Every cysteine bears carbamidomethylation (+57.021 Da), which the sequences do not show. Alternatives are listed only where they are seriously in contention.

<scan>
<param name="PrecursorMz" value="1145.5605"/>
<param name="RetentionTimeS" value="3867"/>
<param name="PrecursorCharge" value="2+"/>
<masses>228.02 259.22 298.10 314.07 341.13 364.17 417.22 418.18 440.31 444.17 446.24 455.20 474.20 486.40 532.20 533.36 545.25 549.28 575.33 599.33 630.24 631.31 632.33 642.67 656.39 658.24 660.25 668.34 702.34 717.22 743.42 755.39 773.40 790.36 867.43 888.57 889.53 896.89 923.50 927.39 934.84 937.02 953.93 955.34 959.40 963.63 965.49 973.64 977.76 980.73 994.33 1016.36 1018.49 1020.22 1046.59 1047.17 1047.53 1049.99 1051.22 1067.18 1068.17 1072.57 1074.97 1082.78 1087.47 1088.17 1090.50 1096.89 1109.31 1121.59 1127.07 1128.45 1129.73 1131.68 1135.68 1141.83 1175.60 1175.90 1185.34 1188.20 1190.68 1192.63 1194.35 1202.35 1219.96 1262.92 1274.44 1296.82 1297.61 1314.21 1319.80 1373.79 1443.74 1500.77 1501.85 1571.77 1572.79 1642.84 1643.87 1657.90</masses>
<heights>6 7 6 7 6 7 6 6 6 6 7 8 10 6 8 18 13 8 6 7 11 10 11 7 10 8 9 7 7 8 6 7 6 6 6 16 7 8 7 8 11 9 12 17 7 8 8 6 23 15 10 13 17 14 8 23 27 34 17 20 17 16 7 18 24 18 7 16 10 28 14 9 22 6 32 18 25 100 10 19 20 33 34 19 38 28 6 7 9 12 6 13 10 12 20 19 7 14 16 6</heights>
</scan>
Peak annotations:
y5 533.36
y6 +V 632.33
y9 +CLL 1018.49
y11 +YD 1296.82
y12 +F 1443.74
y13 +G 1500.77
y14 +A 1571.77
y15 +A 1642.84
b3 +EAY 364.17
b5 +AN 549.28
b8 +VAA 790.36
b10 +GF 994.33
y2-NH3 259.22
b4-H2O 417.22
b4-NH3 418.18
b5-NH3 532.20
b6-H2O 630.24
b7-NH3 702.34
b8-NH3 773.40
y14 iso1 1572.79
y15 iso1 1643.87
Proposed peptides:
1. EAYANVAAGFYDCLLVTGVEK, 90%
Molecular formula: C103H156N24O33S
Calculated monoisotopic mass: 2289.0987 Da
Error: +3.4 ppm
Bond coverage: 10 of 20
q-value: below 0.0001
Source protein: Propanoyl-CoA C-acyltransferase (Nmar_1631, A9A649)
Observed mass: 2289.106 Da
Order taken from the database: E1-Y3, A4-N5, Y11-D12, C13-L15, T17-K21

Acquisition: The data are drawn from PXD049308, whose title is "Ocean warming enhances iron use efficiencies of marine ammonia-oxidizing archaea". In terms of species, the sample is from Nitrosopumilus maritimus SCM1. Recorded for this sample: strain: SCM1; material: whole cells; medium: trace metal clean medium with 1 mM ammonia. Digestion protease: trypsin. Note that the instrument was Orbitrap Fusion. The fragment scans are low resolution (about ±0.5 m/z).